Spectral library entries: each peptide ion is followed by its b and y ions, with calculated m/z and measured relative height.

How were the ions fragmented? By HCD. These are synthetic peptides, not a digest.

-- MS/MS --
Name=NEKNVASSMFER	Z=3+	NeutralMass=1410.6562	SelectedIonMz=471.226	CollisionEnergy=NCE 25
  756.334 Th, 100 [y6+]
  451.230 Th, 68 [y3+]
  585.299 Th, 52 [b5+]
  582.270 Th, 37 [y4+]
  669.302 Th, 36 [y5+]
  656.336 Th, 13 [b6+]
  486.231 Th, 12 [b4+]
  175.119 Th, 11 [y1+]
  304.162 Th, 8 [y2+]
  291.639 Th, 7 [y4++]
  328.672 Th, 7 [b6++]
  372.188 Th, 7 [b3+]
  584.793 Th, 7 [y10++]
  827.372 Th, 7 [y7+]
  244.093 Th, 6 [b2+]
  293.153 Th, 6 [b5++]
  830.400 Th, 5 [b8+]
  378.671 Th, 4 [y6++]
  649.314 Th, 4 [y11++]
  743.368 Th, 4 [b7+]
  226.119 Th, 3 [y3++]
  335.155 Th, 3 [y5++]
  415.704 Th, 1 [b8++]

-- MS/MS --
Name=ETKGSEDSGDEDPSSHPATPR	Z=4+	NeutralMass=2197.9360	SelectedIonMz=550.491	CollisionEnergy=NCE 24
  475.246 Th, 100 [y9++]
  532.760 Th, 46 [y10++]
  683.305 Th, 35 [y13++]
  597.281 Th, 34 [y11++]
  654.794 Th, 28 [y12++]
  317.167 Th, 17 [y9+++]
  541.309 Th, 12 [y5+]
  726.821 Th, 10 [y14++]
  484.883 Th, 9 [y14+++]
  747.316 Th, 7 [b7+]
  426.720 Th, 5 [y8++]
  436.865 Th, 4 [y12+++]
  455.872 Th, 4 [y13+++]
  625.736 Th, 4 [b12++]
  784.335 Th, 3 [y15++]
  1006.396 Th, 3 [b10+]
  271.158 Th, 2 [y5++]
  272.172 Th, 2 [y2+]
  355.509 Th, 2 [y10+++]
  417.677 Th, 2 [b8++]
  503.702 Th, 2 [b10++]
  523.225 Th, 2 [y15+++]
  568.223 Th, 2 [b11++]
  632.289 Th, 2 [b6+]
  656.956 Th, 2 [y19+++]
  834.348 Th, 2 [b8+]
  949.485 Th, 2 [y9+]
  339.688 Th, 1 [y6++]
  383.204 Th, 1 [y7++]
  398.523 Th, 1 [y11+++]
  678.368 Th, 1 [y6+]
  690.638 Th, 1 [y20+++]
  891.369 Th, 1 [b9+]

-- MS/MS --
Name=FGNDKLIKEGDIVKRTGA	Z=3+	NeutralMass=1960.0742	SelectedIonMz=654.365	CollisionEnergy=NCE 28
  458.766 Th, 100 [b8++]
  523.287 Th, 100 [b9++]
  587.333 Th, 100 [y11++]
  609.312 Th, 100 [b11++]
  631.389 Th, 100 [y6+]
  700.417 Th, 100 [y13++]
  532.320 Th, 50 [y5+]
  643.875 Th, 50 [y12++]
  744.473 Th, 50 [y7+]
  764.464 Th, 50 [y14++]
  788.430 Th, 50 [b7+]
  916.525 Th, 50 [b8+]

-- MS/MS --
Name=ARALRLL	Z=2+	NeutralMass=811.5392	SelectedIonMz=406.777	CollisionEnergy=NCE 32
  585.408 Th, 100 [y5+]
  284.688 Th, 54 [b5++]
  412.267 Th, 21 [b4+]
  514.371 Th, 21 [y4+]
  132.102 Th, 18 [y1+]
  228.146 Th, 11 [b2+]
  245.186 Th, 11 [y2+]
  341.230 Th, 11 [b6++]
  401.287 Th, 11 [y3+]
  299.183 Th, 7 [b3+]
  371.258 Th, 7 [y6++]

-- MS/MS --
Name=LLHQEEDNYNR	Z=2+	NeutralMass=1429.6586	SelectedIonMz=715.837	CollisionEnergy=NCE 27
  602.753 Th, 100 [y9++]
  364.234 Th, 20 [b3+]
  1067.439 Th, 20 [y8+]
  939.380 Th, 15 [y7+]
  659.295 Th, 10 [y10++]
  566.268 Th, 7 [y4+]
  810.338 Th, 7 [y6+]
  492.293 Th, 5 [b4+]
  1204.498 Th, 5 [y9+]
  681.295 Th, 4 [y5+]
  621.336 Th, 3 [b5+]
  227.175 Th, 2 [b2+]
  750.378 Th, 2 [b6+]
  865.405 Th, 2 [b7+]
  175.119 Th, 1 [y1+]
  289.162 Th, 1 [y2+]
  452.225 Th, 1 [y3+]

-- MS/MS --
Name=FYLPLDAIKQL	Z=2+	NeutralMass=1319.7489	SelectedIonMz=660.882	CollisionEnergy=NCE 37
  311.139 Th, 100 [b2+]
  388.255 Th, 43 [y3+]
  897.540 Th, 34 [y8+]
  260.160 Th, 16 [y2+]
  687.404 Th, 13 [y6+]
  449.274 Th, 11 [y8++]
  800.488 Th, 8 [y7+]
  1010.624 Th, 6 [y9+]
  501.340 Th, 5 [y4+]
  572.377 Th, 5 [y5+]
  132.102 Th, 4 [y1+]
  424.223 Th, 3 [b3+]
  505.816 Th, 2 [y9++]
  521.276 Th, 2 [b4+]

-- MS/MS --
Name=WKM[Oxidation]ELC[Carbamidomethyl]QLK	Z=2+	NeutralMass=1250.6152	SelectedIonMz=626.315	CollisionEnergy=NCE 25
  937.448 Th, 100 [y7+]
  533.275 Th, 49 [y8++]
  315.182 Th, 38 [b2+]
  790.413 Th, 24 [y6+]
  548.286 Th, 16 [y4+]
  147.113 Th, 13 [y1+]
  661.370 Th, 12 [y5+]
  1105.517 Th, 10 [b8+]
  260.197 Th, 8 [y2+]
  462.217 Th, 8 [b3+]
  704.344 Th, 6 [b5+]
  388.255 Th, 5 [y3+]
  591.260 Th, 5 [b4+]
  992.433 Th, 5 [b7+]
  1065.543 Th, 5 [y8+]
  496.720 Th, 4 [b7++]
  469.228 Th, 3 [y7++]
  553.262 Th, 3 [b8++]
  864.374 Th, 2 [b6+]

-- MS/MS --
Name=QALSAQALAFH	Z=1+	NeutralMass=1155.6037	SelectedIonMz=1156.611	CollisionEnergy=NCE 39
  156.077 Th, 100 [y1+]
  200.103 Th, 52 [b2+]
  303.145 Th, 43 [y2+]
  313.187 Th, 37 [b3+]
  471.256 Th, 18 [b5+]
  400.219 Th, 11 [b4+]
  374.182 Th, 6 [y3+]
  487.266 Th, 5 [y4+]
  670.352 Th, 5 [b7+]

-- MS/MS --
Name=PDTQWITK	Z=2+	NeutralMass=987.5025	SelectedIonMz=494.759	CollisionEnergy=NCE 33
  891.457 Th, 100 [y7+]
  248.160 Th, 95 [y2+]
  147.113 Th, 77 [y1+]
  776.430 Th, 67 [y6+]
  213.087 Th, 62 [b2+]
  547.324 Th, 44 [y4+]
  628.273 Th, 41 [b5+]
  442.193 Th, 39 [b4+]
  361.245 Th, 35 [y3+]
  314.135 Th, 19 [b3+]
  675.382 Th, 13 [y5+]
  741.357 Th, 8 [b6+]

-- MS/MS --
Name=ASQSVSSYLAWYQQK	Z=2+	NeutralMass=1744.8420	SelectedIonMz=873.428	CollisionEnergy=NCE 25
  1273.621 Th, 100 [y10+]
  566.293 Th, 51 [y4+]
  752.373 Th, 47 [y5+]
  823.410 Th, 45 [y6+]
  936.494 Th, 34 [y7+]
  1186.589 Th, 30 [y9+]
  1099.557 Th, 20 [y8+]
  1459.722 Th, 19 [y12+]
  374.167 Th, 18 [b4+]
  403.230 Th, 18 [y3+]
  1372.690 Th, 15 [y11+]
  473.235 Th, 13 [b5+]
  275.171 Th, 10 [y2+]
  287.135 Th, 9 [b3+]
  994.484 Th, 7 [b10+]
  147.113 Th, 6 [y1+]
  923.447 Th, 6 [b9+]
  560.267 Th, 5 [b6+]
  794.394 Th, 4 [y13++]
  1180.563 Th, 4 [b11+]
  159.076 Th, 3 [b2+]
  810.363 Th, 3 [b8+]
  1343.627 Th, 3 [b12+]
  647.299 Th, 2 [b7+]

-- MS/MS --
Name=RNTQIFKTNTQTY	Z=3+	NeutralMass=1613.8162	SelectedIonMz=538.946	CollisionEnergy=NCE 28
  182.081 Th, 100 [y1+]
  283.129 Th, 75 [y2+]
  613.342 Th, 63 [b5+]
  500.258 Th, 58 [b4+]
  760.410 Th, 48 [b6+]
  666.855 Th, 38 [b11++]
  602.825 Th, 20 [b10++]
  552.301 Th, 17 [b9++]
  250.632 Th, 13 [b4++]
  717.378 Th, 13 [b12++]
  372.199 Th, 7 [b3+]
  307.174 Th, 6 [b5++]
  888.505 Th, 5 [b7+]
  855.421 Th, 4 [y7+]
  271.151 Th, 3 [b2+]
  989.553 Th, 3 [b8+]

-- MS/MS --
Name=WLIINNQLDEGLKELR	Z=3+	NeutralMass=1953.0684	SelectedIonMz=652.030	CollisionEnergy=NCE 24
  827.960 Th, 100 [y14++]
  771.418 Th, 58 [y13++]
  300.171 Th, 39 [b2+]
  714.876 Th, 29 [y12++]
  884.502 Th, 16 [y15++]
  413.255 Th, 12 [b3+]
  657.854 Th, 8 [y11++]
  288.203 Th, 4 [y2+]
  422.748 Th, 3 [y7++]
  844.489 Th, 3 [y7+]
  526.339 Th, 2 [b4+]
  959.516 Th, 2 [y8+]
  358.227 Th, 1 [y6++]
  417.246 Th, 1 [y3+]
  545.341 Th, 1 [y4+]
  600.833 Th, 1 [y10++]
  833.944 Th, 1 [b14++]
  1072.600 Th, 1 [y9+]

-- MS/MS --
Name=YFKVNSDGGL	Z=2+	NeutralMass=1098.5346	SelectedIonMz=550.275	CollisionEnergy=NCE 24
  789.410 Th, 100 [y8+]
  968.447 Th, 42 [b9+]
  132.102 Th, 31 [y1+]
  189.123 Th, 31 [y2+]
  311.139 Th, 28 [b2+]
  936.479 Th, 28 [y9+]
  854.404 Th, 21 [b7+]
  911.426 Th, 20 [b8+]
  538.302 Th, 16 [b4+]
  652.345 Th, 16 [b5+]
  246.145 Th, 15 [y3+]
  448.204 Th, 15 [y5+]
  661.315 Th, 12 [y7+]
  484.727 Th, 10 [b9++]
  562.247 Th, 10 [y6+]
  361.172 Th, 8 [y4+]
  739.377 Th, 7 [b6+]
  439.234 Th, 6 [b3+]
  456.217 Th, 5 [b8++]
  427.706 Th, 3 [b7++]
  468.743 Th, 2 [y9++]

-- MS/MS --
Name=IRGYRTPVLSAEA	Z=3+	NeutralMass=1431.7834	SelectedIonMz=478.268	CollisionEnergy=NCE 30
  672.375 Th, 100 [b12++]
  607.854 Th, 80 [b11++]
  572.335 Th, 37 [b10++]
  528.819 Th, 14 [b9++]
  472.277 Th, 10 [b8++]
  219.098 Th, 2 [y2+]
  270.192 Th, 1 [b2+]